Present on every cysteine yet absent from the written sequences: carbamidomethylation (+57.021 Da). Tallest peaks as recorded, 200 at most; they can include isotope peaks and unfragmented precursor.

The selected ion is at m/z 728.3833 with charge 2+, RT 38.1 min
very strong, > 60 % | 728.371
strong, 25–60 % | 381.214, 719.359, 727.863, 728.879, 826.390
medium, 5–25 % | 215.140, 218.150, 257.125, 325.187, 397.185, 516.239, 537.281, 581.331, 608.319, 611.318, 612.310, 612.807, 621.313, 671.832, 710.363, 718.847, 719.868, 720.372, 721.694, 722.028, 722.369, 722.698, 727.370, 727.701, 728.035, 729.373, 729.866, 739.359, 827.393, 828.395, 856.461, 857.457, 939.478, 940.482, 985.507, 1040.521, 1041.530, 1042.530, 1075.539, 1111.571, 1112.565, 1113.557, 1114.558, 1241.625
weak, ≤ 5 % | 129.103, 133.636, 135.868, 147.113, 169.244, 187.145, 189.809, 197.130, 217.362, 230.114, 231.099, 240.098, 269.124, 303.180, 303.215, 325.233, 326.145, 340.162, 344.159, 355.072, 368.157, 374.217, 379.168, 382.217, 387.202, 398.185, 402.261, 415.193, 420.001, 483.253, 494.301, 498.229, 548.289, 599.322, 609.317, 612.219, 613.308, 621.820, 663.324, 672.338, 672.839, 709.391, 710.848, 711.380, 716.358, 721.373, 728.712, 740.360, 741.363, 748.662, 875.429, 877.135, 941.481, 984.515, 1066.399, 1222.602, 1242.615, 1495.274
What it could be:
#1 ITQQQ[Deamidated]FQSIYAK, 45%
#2 ITQQ[Deamidated]QFQSIYAK, 25%
#3 ITQQQFQ[Deamidated]SIYAK, 15%
Protein: Recoverin (RCVRN, P35243)
Residues: 44-55
Precursor neutral mass: 1454.752 Da
What each peak is (first sequence):
147.113,y1
218.150,y2
381.214,y3
494.301,y4
581.331,y5
709.391,y6
856.461,y7
985.507,y8
1113.557,y9
1241.625,y10
621.313,y10^2
671.832,y11^2
215.140,b2
875.429,b7
1075.539,b9
129.103,y1-18
612.310,y10-18^2
663.324,y11-17^2
197.130,b2-18
325.187,b3-18
187.145,a2
382.217,y3 isotope
612.807,y10-18^2 isotope
613.308,y10-18^2 2nd isotope
621.820,y10^2 isotope
672.338,y11^2 isotope
672.839,y11^2 2nd isotope
1114.558,y9 isotope

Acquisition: Sample origin: Homo sapiens. Enzyme: trypsin. The fragments were produced by HCD.